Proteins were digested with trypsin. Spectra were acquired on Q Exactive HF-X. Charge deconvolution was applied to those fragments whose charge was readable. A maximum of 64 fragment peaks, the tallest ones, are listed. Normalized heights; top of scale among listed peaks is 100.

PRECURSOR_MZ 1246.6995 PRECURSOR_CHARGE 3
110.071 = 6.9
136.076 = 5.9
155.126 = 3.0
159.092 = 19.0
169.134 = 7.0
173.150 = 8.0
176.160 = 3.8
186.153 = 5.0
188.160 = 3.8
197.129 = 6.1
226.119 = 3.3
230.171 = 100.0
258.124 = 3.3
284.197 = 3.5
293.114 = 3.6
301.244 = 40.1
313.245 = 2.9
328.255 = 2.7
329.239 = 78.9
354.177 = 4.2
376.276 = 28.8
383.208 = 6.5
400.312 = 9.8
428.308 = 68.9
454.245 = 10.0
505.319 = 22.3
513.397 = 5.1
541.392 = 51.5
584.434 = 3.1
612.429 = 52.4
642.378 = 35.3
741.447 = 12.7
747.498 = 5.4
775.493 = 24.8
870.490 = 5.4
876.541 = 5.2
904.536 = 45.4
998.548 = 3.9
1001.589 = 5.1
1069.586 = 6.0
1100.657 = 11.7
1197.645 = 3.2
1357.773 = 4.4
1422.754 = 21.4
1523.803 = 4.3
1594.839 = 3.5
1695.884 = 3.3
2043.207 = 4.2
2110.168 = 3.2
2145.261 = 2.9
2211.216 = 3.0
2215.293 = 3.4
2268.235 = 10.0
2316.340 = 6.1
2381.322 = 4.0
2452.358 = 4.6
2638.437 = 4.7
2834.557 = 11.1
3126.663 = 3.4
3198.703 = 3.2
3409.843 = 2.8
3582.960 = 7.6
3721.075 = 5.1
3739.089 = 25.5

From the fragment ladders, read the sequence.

Precursor m/z 1246.6995 at 3+ works out to 3737.077 Da neutral mass.

With water plus a proton (19.018) as the starting point, the y ladder from the C-terminus reads:
y1 376.276: +357.258 = K(+229.16)
y2 505.319: +129.043 = E
y3 642.378: +137.059 = H
y4 741.447: +99.069 = V
y5 870.490: +129.043 = E
y6 998.548: +128.058 = Q
y7 1069.586: +71.038 = A
y8 1197.645: +128.059 = Q
y10 1422.754: +225.109 = tentatively P + Q, order unknown
y11 1523.803: +101.049 = T
y12 1594.839: +71.036 = A
y13 1695.884: +101.045 = T
y15 2110.168: +414.284 = tentatively G + K(+229.16), order unknown
y16 2211.216: +101.048 = T
y17 2268.235: +57.019 = G
y18 2381.322: +113.087 = L/I
y19 2452.358: +71.036 = A
y20 2638.437: +186.079 = W
y22 2834.557: +196.120 = tentatively P + V, order unknown
y24 3126.663: +292.106 = tentatively E + Y, order unknown
y ion 3409.843: +283.180 = a gap (residues unknown)
From the final y ion to the whole peptide (MH+): 328.24 = V with the terminal +229.16

b fragments, read from the N-terminus, starting with one proton (1.007):
b1 329.239: +328.232 = V with the terminal +229.16
b2 428.308: +99.069 = V
b3 541.392: +113.084 = L/I
b4 612.429: +71.037 = A
b5 775.493: +163.064 = Y
b6 904.536: +129.043 = E
b7 1001.589: +97.053 = P
b8 1100.657: +99.068 = V
b10 1357.773: +257.116 = tentatively A + W, or E + Q, order unknown
b ion 2043.207: +685.434 = a gap (residues unknown)
b ion 2215.293: +172.086 = tentatively A + T, order unknown
b ion 2316.340: +101.047 = T

Reading, N- to C-terminus: (tmt)-VVLAYEPVWALGT[gap 414.284]TAT[gap 225.109]QAQEVHEK(tmt) (unresolved stretches are given as masses). Mass does not tell L from I, so L stands for either.

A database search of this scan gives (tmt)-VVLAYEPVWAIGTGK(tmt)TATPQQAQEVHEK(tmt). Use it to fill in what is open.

- GK(tmt): calculated 414.279, observed 414.284
- PQ: calculated 225.111, observed 225.109
The whole peptide comes to 3737.076 Da, against 3737.077 measured.

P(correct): 0.99
Labelled peaks:
  376.28 y1
  505.32 y2
  642.38 y3
  741.45 y4
  870.49 y5
  998.55 y6
  1069.59 y7
  1197.65 y8
  1422.75 y10
  1523.80 y11
  1594.84 y12
  1695.88 y13
  2110.17 y15
  2211.22 y16
  2268.24 y17
  2381.32 y18
  2452.36 y19
  2638.44 y20
  2834.56 y22
  3126.66 y24
  3409.84 y27
  329.24 b1
  428.31 b2
  541.39 b3
  612.43 b4
  775.49 b5
  904.54 b6
  1001.59 b7
  1100.66 b8
  1357.77 b10
  2043.21 b15
  2215.29 b17
  2316.34 b18
  301.24 a1
  400.31 a2
  513.40 a3
  584.43 a4
  747.50 a5
  876.54 a6
  169.13 internal-PV-CO
  197.13 internal-PV
  226.12 internal-PQ
  258.12 internal-WA
  284.20 internal-VLA
  293.11 internal-YE
  354.18 internal-PQQ
  383.21 internal-PVW
  454.25 internal-PVWA
  110.07 imm(H)
  136.08 imm(Y)
  159.09 imm(W)
  230.17 cleaved tag